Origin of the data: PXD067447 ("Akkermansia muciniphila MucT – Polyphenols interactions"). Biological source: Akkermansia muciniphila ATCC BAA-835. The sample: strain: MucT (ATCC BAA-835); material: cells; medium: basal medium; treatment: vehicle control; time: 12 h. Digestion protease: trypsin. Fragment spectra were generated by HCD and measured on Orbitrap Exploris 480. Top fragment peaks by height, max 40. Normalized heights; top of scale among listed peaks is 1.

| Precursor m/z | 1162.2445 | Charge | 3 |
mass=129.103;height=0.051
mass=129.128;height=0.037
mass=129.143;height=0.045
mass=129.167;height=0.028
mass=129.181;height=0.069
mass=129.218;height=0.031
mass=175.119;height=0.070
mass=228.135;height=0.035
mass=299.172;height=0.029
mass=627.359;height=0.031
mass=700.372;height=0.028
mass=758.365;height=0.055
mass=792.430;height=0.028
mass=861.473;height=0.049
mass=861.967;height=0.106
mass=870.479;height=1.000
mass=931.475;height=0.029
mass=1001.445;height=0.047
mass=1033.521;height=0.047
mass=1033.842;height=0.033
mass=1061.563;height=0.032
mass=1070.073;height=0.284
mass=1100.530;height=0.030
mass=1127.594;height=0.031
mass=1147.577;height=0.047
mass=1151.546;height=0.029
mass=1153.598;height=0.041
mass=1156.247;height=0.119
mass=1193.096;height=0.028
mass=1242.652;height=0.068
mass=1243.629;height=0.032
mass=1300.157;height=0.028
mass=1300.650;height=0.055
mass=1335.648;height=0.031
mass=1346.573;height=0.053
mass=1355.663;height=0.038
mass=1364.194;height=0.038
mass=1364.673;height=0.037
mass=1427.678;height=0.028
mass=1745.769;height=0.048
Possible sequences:
* TGVESGNIQDVMDGNLDPFIEAMLRGHKRER (probable, 90%)
Modifications: none; Elemental formula: C146H238N46O49S2; Calculated monoisotopic mass: 3483.6987 Da; Bond coverage: 9 of 30; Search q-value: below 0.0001; Source protein: Peptide chain release factor 2 (prfB, B2UMD9); Position in protein: 299-329; Protein's organism: Akkermansia muciniphila; Precursor neutral mass: 3483.712 Da; Order not fixed by the main ion series: T1-I8, G14-D17, P18-E21, A22-E30
Identified fragments:
mass=129.103;height=0.051 <unassigned>
mass=129.128;height=0.037 <unassigned>
mass=129.143;height=0.045 <unassigned>
mass=129.167;height=0.028 <unassigned>
mass=129.181;height=0.069 <unassigned>
mass=129.218;height=0.031 <unassigned>
mass=175.119;height=0.070 <y1>
mass=228.135;height=0.035 <internal NI>
mass=299.172;height=0.029 <unassigned>
mass=627.359;height=0.031 <y10(2+)>
mass=700.372;height=0.028 <unassigned>
mass=758.365;height=0.055 <b8>
mass=792.430;height=0.028 <unassigned>
mass=861.473;height=0.049 <y14-18(2+)>
mass=861.967;height=0.106 <y14-17(2+)>
mass=870.479;height=1.000 <y14(2+)>
mass=931.475;height=0.029 <unassigned>
mass=1001.445;height=0.047 <b10>
mass=1033.521;height=0.047 <unassigned>
mass=1033.842;height=0.033 <unassigned>
mass=1061.563;height=0.032 <y18-17(2+)>
mass=1070.073;height=0.284 <y18(2+)>
mass=1100.530;height=0.030 <b11>
mass=1127.594;height=0.031 <y19(2+)>
mass=1147.577;height=0.047 <unassigned>
mass=1151.546;height=0.029 <unassigned>
mass=1153.598;height=0.041 <unassigned>
mass=1156.247;height=0.119 <precursor-18(3+)>
mass=1193.096;height=0.028 <y20(2+)>
mass=1242.652;height=0.068 <y21(2+)>
mass=1243.629;height=0.032 <unassigned>
mass=1300.157;height=0.028 <y22(2+)>
mass=1300.650;height=0.055 <y22(2+) M+1>
mass=1335.648;height=0.031 <unassigned>
mass=1346.573;height=0.053 <b13>
mass=1355.663;height=0.038 <y23-17(2+)>
mass=1364.194;height=0.038 <y23(2+)>
mass=1364.673;height=0.037 <unassigned>
mass=1427.678;height=0.028 <unassigned>
mass=1745.769;height=0.048 <b17>